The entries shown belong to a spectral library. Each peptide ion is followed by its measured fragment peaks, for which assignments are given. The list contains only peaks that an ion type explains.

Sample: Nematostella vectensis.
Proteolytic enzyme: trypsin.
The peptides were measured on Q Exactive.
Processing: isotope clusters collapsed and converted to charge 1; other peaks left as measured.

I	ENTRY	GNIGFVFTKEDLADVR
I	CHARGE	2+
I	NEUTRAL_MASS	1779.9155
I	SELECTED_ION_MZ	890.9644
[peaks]
172.072 (Intensität 14) b2
175.119 (Intensität 21) y1
274.187 (Intensität 100) y2
300.155 (Intensität 34) internal-DLA
571.289 (Intensität 14) b6-NH3
573.336 (Intensität 16) y5
817.404 (Intensität 18) y7
945.499 (Intensität 15) y8
1046.547 (Intensität 25) y9
1193.616 (Intensität 54) y10
1292.686 (Intensität 26) y11
1439.749 (Intensität 19) y12
1496.772 (Intensität 39) y13
1507.743 (Intensität 19) b14
1609.856 (Intensität 15) y14
Confidence: very high, 99%